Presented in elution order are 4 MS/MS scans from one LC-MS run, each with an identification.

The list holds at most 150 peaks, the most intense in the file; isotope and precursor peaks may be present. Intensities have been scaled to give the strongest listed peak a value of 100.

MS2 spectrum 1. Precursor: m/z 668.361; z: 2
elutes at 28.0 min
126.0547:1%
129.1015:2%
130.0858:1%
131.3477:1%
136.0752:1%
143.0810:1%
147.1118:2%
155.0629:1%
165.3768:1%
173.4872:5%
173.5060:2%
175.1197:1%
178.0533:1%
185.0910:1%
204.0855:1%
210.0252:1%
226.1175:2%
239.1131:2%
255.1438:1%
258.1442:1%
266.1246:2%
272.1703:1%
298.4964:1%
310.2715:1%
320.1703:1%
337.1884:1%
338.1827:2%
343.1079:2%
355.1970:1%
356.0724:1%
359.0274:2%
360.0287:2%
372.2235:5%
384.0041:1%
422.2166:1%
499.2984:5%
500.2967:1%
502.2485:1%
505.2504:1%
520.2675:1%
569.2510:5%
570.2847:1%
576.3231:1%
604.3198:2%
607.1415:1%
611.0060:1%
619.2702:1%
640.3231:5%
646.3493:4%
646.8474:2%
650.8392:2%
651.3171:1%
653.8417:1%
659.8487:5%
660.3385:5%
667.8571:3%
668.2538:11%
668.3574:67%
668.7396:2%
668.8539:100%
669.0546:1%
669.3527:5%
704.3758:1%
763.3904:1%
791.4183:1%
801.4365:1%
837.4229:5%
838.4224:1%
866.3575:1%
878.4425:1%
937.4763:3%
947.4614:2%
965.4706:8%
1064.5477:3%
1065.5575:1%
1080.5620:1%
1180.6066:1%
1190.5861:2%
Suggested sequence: THVVREDLNPR
Reliability: very strong
Matched peaks:
m/z 175.12: y1 +R
m/z 272.17: y2 +P
m/z 499.30: y4 +LN
m/z 239.11: b2 +TH
m/z 338.18: b3 +V
m/z 837.42: b7
m/z 1064.55: b9 +LN
m/z 255.14: y2-NH3
m/z 1080.56: y9-NH3
m/z 320.17: b3-H2O
m/z 576.32: b5-NH3
m/z 704.38: b6-H2O
m/z 659.85: prec-NH3++
m/z 668.36: prec++
m/z 668.85: prec++ 13C
m/z 669.35: prec++ 13C2
m/z 838.42: b7 13C
m/z 1065.56: b9 13C

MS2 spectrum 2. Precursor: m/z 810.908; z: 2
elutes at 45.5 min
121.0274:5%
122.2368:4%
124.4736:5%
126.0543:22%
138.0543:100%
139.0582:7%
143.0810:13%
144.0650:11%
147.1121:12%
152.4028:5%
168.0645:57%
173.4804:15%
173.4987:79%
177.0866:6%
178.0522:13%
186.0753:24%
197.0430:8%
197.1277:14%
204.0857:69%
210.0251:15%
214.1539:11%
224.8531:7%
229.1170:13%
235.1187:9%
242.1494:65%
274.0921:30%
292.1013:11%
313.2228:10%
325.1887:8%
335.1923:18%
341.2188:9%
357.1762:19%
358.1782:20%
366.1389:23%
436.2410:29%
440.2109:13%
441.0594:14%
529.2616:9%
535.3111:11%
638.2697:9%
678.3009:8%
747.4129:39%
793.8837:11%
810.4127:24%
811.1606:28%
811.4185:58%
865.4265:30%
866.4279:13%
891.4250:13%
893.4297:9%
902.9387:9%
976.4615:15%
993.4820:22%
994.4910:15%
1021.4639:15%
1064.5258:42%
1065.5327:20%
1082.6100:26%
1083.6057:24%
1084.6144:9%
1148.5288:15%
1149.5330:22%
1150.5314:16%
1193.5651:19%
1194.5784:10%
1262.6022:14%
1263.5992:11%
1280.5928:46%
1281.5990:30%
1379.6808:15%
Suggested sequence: AAVVSEAQDSQVTSTK
Reliability: very strong
Matched peaks:
m/z 147.11: y1 +K
m/z 335.19: y3 +ST
m/z 436.24: y4 +T
m/z 535.31: y5 +V
m/z 865.43: y8 +DSQ
m/z 993.48: y9 +Q
m/z 1064.53: y10 +A
m/z 1193.57: y11 +E
m/z 1280.59: y12 +S
m/z 1379.68: y13 +V
m/z 143.08: b2 +AA
m/z 242.15: b3 +V
m/z 341.22: b4 +V
m/z 976.46: y9-NH3
m/z 1262.60: y12-H2O
m/z 214.15: a3
m/z 313.22: a4
m/z 866.43: y8 13C
m/z 994.49: y9 13C
m/z 1065.53: y10 13C
m/z 1194.58: y11 13C
m/z 1263.60: y12-H2O 13C
m/z 1281.60: y12 13C

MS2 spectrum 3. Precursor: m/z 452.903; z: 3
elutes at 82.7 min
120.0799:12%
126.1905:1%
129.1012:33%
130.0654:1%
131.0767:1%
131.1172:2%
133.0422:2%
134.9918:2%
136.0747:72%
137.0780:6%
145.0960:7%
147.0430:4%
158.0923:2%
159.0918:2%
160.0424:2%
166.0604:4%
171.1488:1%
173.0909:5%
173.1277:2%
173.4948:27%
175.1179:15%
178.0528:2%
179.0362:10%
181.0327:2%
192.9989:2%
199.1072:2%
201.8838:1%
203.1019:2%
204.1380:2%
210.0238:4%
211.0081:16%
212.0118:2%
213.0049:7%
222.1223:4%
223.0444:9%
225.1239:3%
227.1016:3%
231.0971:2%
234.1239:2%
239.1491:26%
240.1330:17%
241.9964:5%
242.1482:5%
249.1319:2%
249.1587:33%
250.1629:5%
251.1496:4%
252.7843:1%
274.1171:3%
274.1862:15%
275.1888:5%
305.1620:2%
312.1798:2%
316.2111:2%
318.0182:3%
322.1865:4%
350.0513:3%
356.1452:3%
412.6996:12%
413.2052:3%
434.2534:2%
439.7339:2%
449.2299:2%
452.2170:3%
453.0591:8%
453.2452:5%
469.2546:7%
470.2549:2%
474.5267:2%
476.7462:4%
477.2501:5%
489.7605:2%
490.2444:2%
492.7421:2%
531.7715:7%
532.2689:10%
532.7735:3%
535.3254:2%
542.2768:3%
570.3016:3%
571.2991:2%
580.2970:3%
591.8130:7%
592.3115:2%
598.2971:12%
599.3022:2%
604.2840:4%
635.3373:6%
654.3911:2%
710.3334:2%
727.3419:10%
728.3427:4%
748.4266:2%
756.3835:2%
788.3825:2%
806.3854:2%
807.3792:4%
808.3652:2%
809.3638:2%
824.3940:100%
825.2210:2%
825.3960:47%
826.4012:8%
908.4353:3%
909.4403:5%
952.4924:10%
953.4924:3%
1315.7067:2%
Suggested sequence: YIQKPEEFFR
Reliability: very strong
Matched peaks:
m/z 175.12: y1 +R
m/z 322.19: y2 +F
m/z 469.25: y3 +F
m/z 598.30: y4 +E
m/z 727.34: y5 +E
m/z 824.39: y6 +P
m/z 412.70: y6++
m/z 952.49: y7 +K
m/z 476.75: y7++
m/z 158.09: y1-NH3
m/z 305.16: y2-NH3
m/z 806.39: y6-H2O
m/z 531.77: y8-H2O++
m/z 249.16: a2
m/z 199.11: int PE-CO
m/z 227.10: int PE
m/z 242.15: int IQ
m/z 356.15: int PEE
m/z 120.08: imm F
m/z 136.07: imm Y
m/z 137.08: imm Y 13C
m/z 250.16: a2 13C
m/z 413.21: y6++ 13C
m/z 470.25: y3 13C
m/z 599.30: y4 13C
m/z 728.34: y5 13C
m/z 825.40: y6 13C
m/z 826.40: y6 13C2
m/z 953.49: y7 13C

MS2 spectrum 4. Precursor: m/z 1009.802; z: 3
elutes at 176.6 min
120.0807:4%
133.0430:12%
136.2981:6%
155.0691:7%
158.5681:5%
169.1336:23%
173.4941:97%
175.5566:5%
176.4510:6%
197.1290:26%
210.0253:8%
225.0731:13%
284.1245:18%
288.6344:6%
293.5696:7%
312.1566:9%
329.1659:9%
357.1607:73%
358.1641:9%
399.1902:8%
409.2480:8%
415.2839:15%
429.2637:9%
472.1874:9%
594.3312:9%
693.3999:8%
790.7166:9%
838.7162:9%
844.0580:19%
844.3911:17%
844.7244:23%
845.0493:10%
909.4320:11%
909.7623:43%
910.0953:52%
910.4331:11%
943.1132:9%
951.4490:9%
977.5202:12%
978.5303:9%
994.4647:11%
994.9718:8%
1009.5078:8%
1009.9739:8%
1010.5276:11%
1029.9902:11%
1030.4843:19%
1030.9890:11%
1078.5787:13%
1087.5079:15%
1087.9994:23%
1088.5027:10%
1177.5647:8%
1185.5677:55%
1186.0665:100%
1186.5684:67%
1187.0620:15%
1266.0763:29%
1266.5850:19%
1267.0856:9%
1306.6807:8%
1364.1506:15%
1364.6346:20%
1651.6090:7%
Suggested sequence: DSVPVC[+57.0215]PVDASGC[+57.0215]FTEEVTHFVGQYVK
Reliability: strong
Matched peaks:
m/z 409.25: y3 +YVK
m/z 594.33: y5 +GQ
m/z 693.40: y6 +V
m/z 977.52: y8 +HF
m/z 1078.58: y9 +T
m/z 1306.68: y11 +EV
m/z 994.46: y17++
m/z 1029.99: y18++ +A
m/z 1087.51: y19++ +D
m/z 1185.57: y21++ +PV
m/z 909.43: y24+++ +PVC[+57.0215]
m/z 399.19: b4
m/z 284.12: b3-H2O
m/z 312.16: int PVD
m/z 357.16: int PVC[+57.0215]
m/z 358.16: int EEV
m/z 472.19: int C[+57.0215]PVD
m/z 120.08: imm F
m/z 133.04: imm C(cam)
m/z 978.53: y8 13C
m/z 994.97: y17++ 13C
m/z 1030.48: y18++ 13C
m/z 1030.99: y18++ 13C2
m/z 1186.07: y21++ 13C
m/z 1186.57: y21++ 13C2
m/z 1187.06: y21++ 13C3

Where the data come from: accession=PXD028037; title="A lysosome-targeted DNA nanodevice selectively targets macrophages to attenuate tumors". The analysed material came from Mus musculus. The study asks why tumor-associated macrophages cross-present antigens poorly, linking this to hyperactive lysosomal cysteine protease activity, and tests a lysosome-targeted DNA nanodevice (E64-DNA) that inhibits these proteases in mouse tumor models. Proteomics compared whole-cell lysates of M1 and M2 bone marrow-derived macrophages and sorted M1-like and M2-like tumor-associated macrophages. Protease used: trypsin. Run on Orbitrap Fusion Lumos, fragmented with HCD.